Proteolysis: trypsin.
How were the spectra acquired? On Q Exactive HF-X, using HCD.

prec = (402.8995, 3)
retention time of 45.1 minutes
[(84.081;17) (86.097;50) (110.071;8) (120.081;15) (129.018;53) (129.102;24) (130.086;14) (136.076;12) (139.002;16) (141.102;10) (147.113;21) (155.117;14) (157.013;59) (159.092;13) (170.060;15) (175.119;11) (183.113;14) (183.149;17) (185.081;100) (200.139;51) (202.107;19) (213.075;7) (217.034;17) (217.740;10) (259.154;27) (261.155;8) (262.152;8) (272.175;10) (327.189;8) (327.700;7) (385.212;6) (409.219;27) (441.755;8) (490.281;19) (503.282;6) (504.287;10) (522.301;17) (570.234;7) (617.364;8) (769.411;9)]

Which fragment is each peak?
* 147.113 = y1+
* 327.700 = y6++
* 769.411 = y7+
* 385.212 = y7++
* 441.755 = y8++
* 490.281 = y9++
* 327.189 = y9+++
* 129.102 = y1-H2O+
* 130.086 = y1-NH3+
* 200.139 = a2+
* 409.219 = int(HASL)
* 84.081 = imm. K-NH3
* 86.097 = imm. L/I
* 110.071 = imm. H

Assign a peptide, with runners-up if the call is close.
NLPLDHASLVK
Match confidence: 99%
Alternative assignments: none found